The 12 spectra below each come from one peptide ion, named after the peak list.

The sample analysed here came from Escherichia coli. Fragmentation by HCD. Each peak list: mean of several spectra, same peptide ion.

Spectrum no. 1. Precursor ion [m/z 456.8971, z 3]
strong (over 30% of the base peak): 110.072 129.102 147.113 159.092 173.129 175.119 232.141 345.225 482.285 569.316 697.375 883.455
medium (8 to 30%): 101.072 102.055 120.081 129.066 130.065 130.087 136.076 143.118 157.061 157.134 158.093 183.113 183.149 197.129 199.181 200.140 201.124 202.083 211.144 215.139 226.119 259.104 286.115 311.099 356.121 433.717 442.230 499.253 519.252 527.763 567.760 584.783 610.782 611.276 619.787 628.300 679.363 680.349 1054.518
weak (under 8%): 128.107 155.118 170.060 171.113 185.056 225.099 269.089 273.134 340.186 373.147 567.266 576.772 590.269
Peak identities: 175.119 y1 +R, 232.141 y2 +G, 345.225 y3 +I, 482.285 y4 +H, 569.316 y5 +S, 697.375 y6 +Q, 883.455 y7 +W, 442.230 y7++, 499.253 y8++ +N, 1054.518 y9 +G, 527.763 y9++, 584.783 y10++ +N, 628.300 y11++ +S, 201.124 b2 +IS, 158.093 y1-NH3, 679.363 y6-H2O, 680.349 y6-NH3, 340.186 y6-H2O++, 433.717 y7-NH3++, 519.252 y9-NH3++, 619.787 y11-NH3++, 183.113 b2-H2O, 173.129 a2, 143.118 internal IG-CO, 171.113 internal IG, 202.083 internal SN, 225.099 internal SH, 259.104 internal SNG, 286.115 internal NGN, 373.147 internal SNGN, 101.072 imm. Q, 110.072 imm. H, 159.092 imm. W
Suggested sequence: ISNGNWQSHIGR
ID confidence: high, 99%
Lower-ranked matches: none in contention
Calculated mass: 1367.6694 Da
Cleavages seen: 11 of 11

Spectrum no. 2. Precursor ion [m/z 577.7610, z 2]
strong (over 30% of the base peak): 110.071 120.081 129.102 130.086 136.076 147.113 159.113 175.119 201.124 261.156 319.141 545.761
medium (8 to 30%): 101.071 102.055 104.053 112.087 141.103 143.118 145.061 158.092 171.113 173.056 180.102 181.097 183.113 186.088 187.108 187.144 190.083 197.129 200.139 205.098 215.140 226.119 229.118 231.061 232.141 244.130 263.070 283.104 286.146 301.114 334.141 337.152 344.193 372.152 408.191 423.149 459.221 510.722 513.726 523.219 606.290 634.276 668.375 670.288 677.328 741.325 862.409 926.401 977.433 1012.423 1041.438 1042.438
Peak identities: 147.113 y1 +K, 261.156 y2 +N, 408.191 y3 +M[Oxidation], 523.219 y4 +D, 670.288 y5 +F, 741.325 y6 +A, 926.401 y8 +GQ, 1041.438 y9 +N[Deamidated], 229.118 b2 +IN[Deamidated], 129.102 y1-H2O, 130.086 y1-NH3, 244.130 y2-NH3, 344.193 y3-CH4SO, 459.221 y4-CH4SO, 606.290 y5-CH4SO, 677.328 y6-CH4SO, 862.409 y8-CH4SO, 977.433 y9-CH4SO, 201.124 a2, 545.761 precursor-CH4SO++, 301.114 internal N[Deamidated]GQ, 334.141 internal AFD, 372.152 internal N[Deamidated]GQA, 101.071 imm. Q, 104.053 imm. M, 120.081 imm. F, 1042.438 y9 isotope
Suggested sequence: IN[Deamidated]GQAFDM[Oxidation]NK
ID confidence: high, 99%
Lower-ranked matches: none in contention
Calculated mass: 1153.5074 Da
Cleavages seen: 8 of 9

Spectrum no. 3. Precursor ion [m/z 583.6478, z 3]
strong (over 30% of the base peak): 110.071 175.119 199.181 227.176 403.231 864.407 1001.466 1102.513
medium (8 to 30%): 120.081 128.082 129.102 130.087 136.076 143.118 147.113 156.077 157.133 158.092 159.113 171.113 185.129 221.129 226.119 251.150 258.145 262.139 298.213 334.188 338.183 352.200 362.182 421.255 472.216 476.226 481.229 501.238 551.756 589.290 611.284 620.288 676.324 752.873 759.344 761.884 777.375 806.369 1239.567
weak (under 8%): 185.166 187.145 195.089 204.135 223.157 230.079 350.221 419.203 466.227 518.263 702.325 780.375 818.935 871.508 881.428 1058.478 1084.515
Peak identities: 175.119 y1 +R, 403.231 y3 +VE, 589.290 y5 +AD, 676.324 y6 +S, 777.375 y7 +T, 864.407 y8 +S, 1001.466 y9 +H, 501.238 y9++, 1102.513 y10 +T, 551.756 y10++, 1239.567 y11 +H, 620.288 y11++, 761.884 y14++ +AVL, 227.176 b2 +IL, 298.213 b3 +A, 158.092 y1-NH3, 611.284 y11-H2O++, 752.873 y14-H2O++, 199.181 a2, 143.118 internal AV-CO, 157.133 internal LA-CO, 171.113 internal AV, 185.129 internal LA, 223.157 internal LH-CO, 251.150 internal LH, 334.188 internal LHT-H2O, 350.221 internal VLH, 352.200 internal LHT, 421.255 internal AVLH, 110.071 imm. H
Suggested sequence: ILAVLHTHSTSADVER
ID confidence: high, 99%
Lower-ranked matches: none in contention
Calculated mass: 1747.9217 Da
Cleavages seen: 11 of 15

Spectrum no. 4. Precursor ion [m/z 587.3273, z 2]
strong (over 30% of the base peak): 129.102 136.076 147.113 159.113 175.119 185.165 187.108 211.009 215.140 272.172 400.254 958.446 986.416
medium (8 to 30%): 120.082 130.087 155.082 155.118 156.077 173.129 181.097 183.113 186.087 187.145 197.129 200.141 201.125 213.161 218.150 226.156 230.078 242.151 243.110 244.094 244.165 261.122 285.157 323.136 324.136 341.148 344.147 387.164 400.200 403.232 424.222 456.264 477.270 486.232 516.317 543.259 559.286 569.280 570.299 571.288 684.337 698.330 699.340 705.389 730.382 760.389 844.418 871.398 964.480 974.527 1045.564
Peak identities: 147.113 y1 +K, 218.150 y2 +A, 403.232 y4 +GQ, 516.317 y5 +L, 760.389 y7 +ED, 974.527 y9 +TL, 1045.564 y10 +A, 200.141 b2 +KA, 129.102 y1-H2O, 130.087 y1-NH3, 201.125 y2-NH3, 183.113 b2-NH3
Suggested sequence: KATLEDLGQAK
ID confidence: fairly high, 90%
Lower-ranked matches: none in contention
Calculated mass: 1172.6401 Da
Cleavages seen: 7 of 10

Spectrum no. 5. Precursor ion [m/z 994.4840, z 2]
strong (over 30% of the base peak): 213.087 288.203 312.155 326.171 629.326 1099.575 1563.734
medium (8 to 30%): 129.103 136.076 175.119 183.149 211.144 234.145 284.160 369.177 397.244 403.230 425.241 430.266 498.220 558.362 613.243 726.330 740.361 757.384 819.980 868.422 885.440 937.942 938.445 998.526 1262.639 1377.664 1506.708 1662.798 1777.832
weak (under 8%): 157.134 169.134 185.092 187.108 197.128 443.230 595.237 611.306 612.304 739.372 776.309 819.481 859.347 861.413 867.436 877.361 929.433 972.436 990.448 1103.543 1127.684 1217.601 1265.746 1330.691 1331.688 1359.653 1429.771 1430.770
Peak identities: 175.119 y1 +R, 288.203 y2 +I, 403.230 y3 +D, 629.326 y5 +PE, 757.384 y6 +Q, 885.440 y7 +Q, 998.526 y8 +L, 1099.575 y9 +T, 1262.639 y10 +Y, 1377.664 y11 +D, 1506.708 y12 +E, 1563.734 y13 +G, 1662.798 y14 +V, 1777.832 y15 +D, 937.942 y16++ +P, 211.144 b2 +IP, 326.171 b3 +D, 425.241 b4 +V, 611.306 b6 +GE, 726.330 b7 +D, 990.448 b9 +YT, 1359.653 b12 +LQQ, 612.304 y5-NH3, 739.372 y6-H2O, 740.361 y6-NH3, 867.436 y7-H2O, 868.422 y7-NH3, 929.433 y16-NH3++, 972.436 b9-H2O, 183.149 a2, 397.244 a4, 185.092 internal PD-CO, 213.087 internal PD, 312.155 internal PDV, 369.177 internal PDVG, 498.220 internal PDVGE, 613.243 internal PDVGED, 136.076 imm. Y, 938.445 y16++ isotope
Suggested sequence: IPDVGEDYTLQQPEDIR
ID confidence: high, 99%
Lower-ranked matches: none in contention
Calculated mass: 1986.9535 Da
Cleavages seen: 15 of 16

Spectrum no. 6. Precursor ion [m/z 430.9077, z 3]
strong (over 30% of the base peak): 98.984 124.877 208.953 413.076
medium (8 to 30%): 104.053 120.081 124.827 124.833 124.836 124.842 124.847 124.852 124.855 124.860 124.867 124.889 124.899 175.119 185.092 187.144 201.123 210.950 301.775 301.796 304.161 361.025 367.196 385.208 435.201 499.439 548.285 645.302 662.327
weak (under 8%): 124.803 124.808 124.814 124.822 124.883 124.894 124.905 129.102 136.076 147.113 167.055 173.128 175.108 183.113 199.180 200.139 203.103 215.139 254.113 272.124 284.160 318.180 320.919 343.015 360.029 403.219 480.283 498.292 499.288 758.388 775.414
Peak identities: 175.119 y1 +R, 304.161 y2 +E, 435.201 y3 +M, 548.285 y4 +L, 662.327 y5 +N, 775.414 y6 +L, 201.123 b2 +IS, 403.219 b4 +TT, 645.302 y5-NH3, 758.388 y6-NH3, 183.113 b2-H2O, 284.160 b3-H2O, 385.208 b4-H2O, 498.292 b5-H2O, 173.128 a2, 104.053 imm. M
Suggested sequence: ISTTLLNLMER
ID confidence: high, 99%
Lower-ranked matches: none in contention
Calculated mass: 1289.7013 Da
Cleavages seen: 8 of 10

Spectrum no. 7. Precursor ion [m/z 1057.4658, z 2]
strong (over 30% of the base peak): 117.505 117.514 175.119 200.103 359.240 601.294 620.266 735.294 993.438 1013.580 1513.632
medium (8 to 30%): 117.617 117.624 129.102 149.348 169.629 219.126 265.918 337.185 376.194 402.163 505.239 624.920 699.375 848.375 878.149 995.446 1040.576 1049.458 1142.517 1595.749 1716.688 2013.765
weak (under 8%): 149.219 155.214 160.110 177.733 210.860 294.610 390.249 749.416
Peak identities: 175.119 y1 +R, 376.194 y3 +NS, 505.239 y4 +E, 620.266 y5 +D, 735.294 y6 +D, 848.375 y7 +I, 995.446 y8 +F, 1142.517 y9 +F, 1513.632 y12 +PNC[Carbamidomethyl], 601.294 b6, 200.103 internal AQ, 402.163 internal AQSD
Suggested sequence: KAAQSDPNC[Carbamidomethyl]FFIDDENSR
ID confidence: high, 99%
Lower-ranked matches: none in contention
Calculated mass: 2112.9171 Da
Cleavages seen: 9 of 17

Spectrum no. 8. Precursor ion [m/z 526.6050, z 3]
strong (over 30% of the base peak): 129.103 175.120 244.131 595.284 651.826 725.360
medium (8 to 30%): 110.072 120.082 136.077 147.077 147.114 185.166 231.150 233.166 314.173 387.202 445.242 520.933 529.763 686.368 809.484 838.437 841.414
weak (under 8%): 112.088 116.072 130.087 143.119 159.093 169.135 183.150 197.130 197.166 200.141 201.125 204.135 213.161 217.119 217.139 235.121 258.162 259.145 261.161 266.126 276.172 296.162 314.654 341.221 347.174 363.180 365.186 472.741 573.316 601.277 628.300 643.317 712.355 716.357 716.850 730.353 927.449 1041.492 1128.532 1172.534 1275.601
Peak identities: 175.120 y1 +R, 387.202 y3 +PD, 472.741 y7++, 529.763 y8++ +N, 595.284 y9++ +M, 651.826 y10++ +L, 725.360 y11++ +F, 276.172 b2 +KF, 712.355 y5-NH3, 927.449 y7-NH3, 1041.492 y8-NH3, 1172.534 y9-NH3, 643.317 y10-NH3++, 716.357 y11-H2O++, 716.850 y11-NH3++, 258.162 b2-H2O, 259.145 b2-NH3, 520.933 precursor-NH3+++, 233.166 internal FL-CO, 261.161 internal FL, 112.088 imm. R-NH3, 120.082 imm. F, 159.093 imm. W
Suggested sequence: KFLMNSQWRPDR
ID confidence: high, 99%
Lower-ranked matches: none in contention
Calculated mass: 1576.7933 Da
Cleavages seen: 7 of 11

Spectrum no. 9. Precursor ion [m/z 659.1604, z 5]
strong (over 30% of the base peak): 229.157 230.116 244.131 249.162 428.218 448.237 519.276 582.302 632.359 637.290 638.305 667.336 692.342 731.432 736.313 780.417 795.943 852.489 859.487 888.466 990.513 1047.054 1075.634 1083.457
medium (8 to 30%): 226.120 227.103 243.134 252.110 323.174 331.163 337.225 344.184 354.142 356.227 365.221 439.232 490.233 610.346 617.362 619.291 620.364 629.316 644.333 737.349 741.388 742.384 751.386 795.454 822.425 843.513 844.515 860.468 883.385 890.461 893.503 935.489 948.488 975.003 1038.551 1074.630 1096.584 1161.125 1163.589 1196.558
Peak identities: 448.237 y4, 519.276 y5 +A, 632.359 y6 +L, 731.432 y7 +V, 859.487 y8 +Q, 990.513 b20++, 1047.054 b21++ +I, 1096.584 b22++ +V
Suggested sequence: IGAENSGHVILLDKTTTGDGIVAGLQVLAAMAR
ID confidence: fairly high, 90%
Lower-ranked matches: none in contention
Calculated mass: 3290.7657 Da
Cleavages seen: 8 of 32

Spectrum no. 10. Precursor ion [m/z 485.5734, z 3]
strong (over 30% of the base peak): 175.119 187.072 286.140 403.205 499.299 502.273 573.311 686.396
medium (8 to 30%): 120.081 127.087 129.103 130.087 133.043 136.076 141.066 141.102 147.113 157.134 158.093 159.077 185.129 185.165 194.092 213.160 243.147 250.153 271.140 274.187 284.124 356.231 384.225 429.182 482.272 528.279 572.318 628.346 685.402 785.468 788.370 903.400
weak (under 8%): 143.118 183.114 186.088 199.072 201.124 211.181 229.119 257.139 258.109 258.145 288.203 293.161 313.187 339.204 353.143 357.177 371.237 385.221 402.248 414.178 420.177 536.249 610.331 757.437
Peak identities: 175.119 y1 +R, 274.187 y2 +V, 402.248 y3 +Q, 499.299 y4 +P, 250.153 y4++, 628.346 y5 +E, 788.370 y6 +C[Carbamidomethyl], 903.400 y7 +D, 536.249 y9++ +PA, 185.129 b2 +IA, 313.187 b4 +AG, 384.225 b5 +A, 158.093 y1-NH3, 385.221 y3-NH3, 482.272 y4-NH3, 610.331 y5-H2O, 157.134 a2, 356.231 a5, 271.140 internal AAGA, 284.124 internal PAD, 133.043 imm. C(cam)
Suggested sequence: IAAGAPADC[Carbamidomethyl]EPQVR
ID confidence: high, 99%
Lower-ranked matches: none in contention
Calculated mass: 1453.6984 Da
Cleavages seen: 10 of 13

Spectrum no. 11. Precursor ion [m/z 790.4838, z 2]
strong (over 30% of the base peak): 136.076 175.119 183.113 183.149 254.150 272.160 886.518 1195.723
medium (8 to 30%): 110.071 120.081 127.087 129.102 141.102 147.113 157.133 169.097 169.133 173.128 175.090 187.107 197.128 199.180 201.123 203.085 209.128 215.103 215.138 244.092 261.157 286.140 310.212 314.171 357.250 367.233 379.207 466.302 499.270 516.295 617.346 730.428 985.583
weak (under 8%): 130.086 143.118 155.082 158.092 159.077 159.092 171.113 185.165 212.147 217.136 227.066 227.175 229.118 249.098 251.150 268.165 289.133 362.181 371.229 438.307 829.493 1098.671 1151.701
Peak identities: 175.119 y1 +R, 516.295 y4 +PLM, 617.346 y5 +T, 730.428 y6 +I, 829.493 y7 +V, 886.518 y8 +G, 985.583 y9 +V, 1098.671 y10 +L, 1195.723 y11 +P, 201.123 b2 +IS, 272.160 b3 +A, 158.092 y1-NH3, 289.133 y2-NH3, 499.270 y4-NH3, 183.113 b2-H2O, 254.150 b3-H2O, 367.233 b4-H2O, 173.128 a2, 159.077 internal SA, 197.128 internal IT-H2O, 215.138 internal IT, 310.212 internal PLV, 371.229 internal GVIT, 466.302 internal PLVGV
Suggested sequence: ISAIPLVGVITPLMR
ID confidence: high, 99%
Lower-ranked matches: none in contention
Calculated mass: 1578.9531 Da
Cleavages seen: 11 of 14

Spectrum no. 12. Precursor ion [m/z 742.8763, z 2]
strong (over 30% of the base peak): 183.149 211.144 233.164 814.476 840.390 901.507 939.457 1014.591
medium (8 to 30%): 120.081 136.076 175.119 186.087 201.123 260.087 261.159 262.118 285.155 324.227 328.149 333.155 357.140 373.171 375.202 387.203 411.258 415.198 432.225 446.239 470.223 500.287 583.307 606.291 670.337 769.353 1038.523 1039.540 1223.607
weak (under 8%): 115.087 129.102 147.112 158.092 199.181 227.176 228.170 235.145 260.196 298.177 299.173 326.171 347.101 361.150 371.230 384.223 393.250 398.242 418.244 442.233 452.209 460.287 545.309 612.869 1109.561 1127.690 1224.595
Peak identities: 147.112 y1 +K, 260.196 y2 +L, 606.291 y5 +GC[Carbamidomethyl]E, 769.353 y6 +Y, 840.390 y7 +A, 939.457 y8 +V, 1038.523 y9 +V, 1109.561 y10 +A, 1224.595 y11 +N[Deamidated], 261.159 b2 +IF, 129.102 y1-H2O, 371.230 y3-H2O, 233.164 a2, 347.101 internal GC[Carbamidomethyl]E, 120.081 imm. F, 136.076 imm. Y, 1039.540 y9 isotope
Suggested sequence: IFN[Deamidated]AVVAYGC[Carbamidomethyl]ELK
ID confidence: high, 99%
Lower-ranked matches: none in contention
Calculated mass: 1483.7381 Da
Cleavages seen: 9 of 12